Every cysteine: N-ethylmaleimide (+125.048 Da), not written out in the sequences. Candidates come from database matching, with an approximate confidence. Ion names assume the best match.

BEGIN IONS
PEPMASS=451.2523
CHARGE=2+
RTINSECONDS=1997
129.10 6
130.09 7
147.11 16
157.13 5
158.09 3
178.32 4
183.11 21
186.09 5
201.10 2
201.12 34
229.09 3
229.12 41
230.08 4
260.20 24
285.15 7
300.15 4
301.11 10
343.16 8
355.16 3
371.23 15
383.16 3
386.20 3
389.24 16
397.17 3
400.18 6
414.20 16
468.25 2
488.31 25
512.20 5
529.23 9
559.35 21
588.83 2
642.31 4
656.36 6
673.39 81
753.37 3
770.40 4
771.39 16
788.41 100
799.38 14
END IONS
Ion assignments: 129.10 = y1-H2O, 130.09 = y1-NH3, 147.11 = y1, 158.09 = internal NA-CO, 186.09 = internal NA, 201.12 = a2, 229.12 = b2, 230.08 = internal DN, 260.20 = y2, 285.15 = internal NAV, 300.15 = internal AVE, 301.11 = internal DNA, 343.16 = b3, 371.23 = y3-H2O, 386.20 = y7-NH3(2+), 389.24 = y3, 397.17 = b4-NH3, 400.18 = internal DNAV, 414.20 = b4, 488.31 = y4, 559.35 = y5, 642.31 = b6, 656.36 = y6-NH3, 673.39 = y6, 770.40 = y7-H2O, 771.39 = y7-NH3, 788.41 = y7
Peptide call: LDNAVEIK, almost certain, 99%
Elemental formula: C39H68N10O14; Calculated mass: 900.4916 Da; Cleavages seen: 7 of 7; Neutral mass: 900.490 Da

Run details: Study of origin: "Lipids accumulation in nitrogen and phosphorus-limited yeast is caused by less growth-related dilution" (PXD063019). The study covers Yarrowia lipolytica and Rhodotorula toruloides. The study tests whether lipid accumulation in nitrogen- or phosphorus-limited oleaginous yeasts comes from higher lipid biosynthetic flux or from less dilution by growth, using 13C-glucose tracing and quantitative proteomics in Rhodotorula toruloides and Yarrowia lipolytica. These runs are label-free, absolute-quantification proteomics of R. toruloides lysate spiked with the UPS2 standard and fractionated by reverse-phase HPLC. Recorded for this sample: strain: IFO0880; material: cells; method: label-free data-dependent acquisition, Orbitrap Fusion Lumos. Proteolytic enzyme: trypsin. MS2 fragmentation method: HCD.